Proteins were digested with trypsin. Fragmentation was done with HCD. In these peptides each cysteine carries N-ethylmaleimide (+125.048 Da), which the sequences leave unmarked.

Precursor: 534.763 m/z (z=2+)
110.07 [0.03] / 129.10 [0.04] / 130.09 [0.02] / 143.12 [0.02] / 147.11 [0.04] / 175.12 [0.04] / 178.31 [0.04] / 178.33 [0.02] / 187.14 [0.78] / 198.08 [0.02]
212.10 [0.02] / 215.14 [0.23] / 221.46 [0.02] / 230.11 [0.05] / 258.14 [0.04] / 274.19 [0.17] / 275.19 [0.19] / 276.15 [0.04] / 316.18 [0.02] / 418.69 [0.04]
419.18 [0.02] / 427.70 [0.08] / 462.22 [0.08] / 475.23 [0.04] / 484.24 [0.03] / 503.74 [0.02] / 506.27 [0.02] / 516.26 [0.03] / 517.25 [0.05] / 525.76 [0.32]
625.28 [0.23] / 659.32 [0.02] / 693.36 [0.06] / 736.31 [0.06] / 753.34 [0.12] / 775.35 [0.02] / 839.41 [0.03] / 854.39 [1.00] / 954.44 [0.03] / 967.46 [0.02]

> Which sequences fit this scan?
1. TLTQYGEEK (99%)

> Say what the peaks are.
y1 +K at 147.11, y2 +E at 276.15, y4 +GE at 462.22, y5 +Y at 625.28, y6 +Q at 753.34, y7 +T at 854.39, y7++ at 427.70, y8 +L at 967.46, y8++ at 484.24, b2 +TL at 215.14, b3 +T at 316.18, y1-H2O at 129.10, y1-NH3 at 130.09, y2-H2O at 258.14, y6-NH3 at 736.31, y7-H2O++ at 418.69, y7-NH3++ at 419.18, y8-H2O++ at 475.23, a2 at 187.14, precursor-H2O++ at 525.76, int. TQ at 230.11

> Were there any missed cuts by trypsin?
No missed cleavages.

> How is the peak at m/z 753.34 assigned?
The peak at m/z 753.34 belongs to y6, i.e. the last 6 residues (QYGEEK), charge 1+.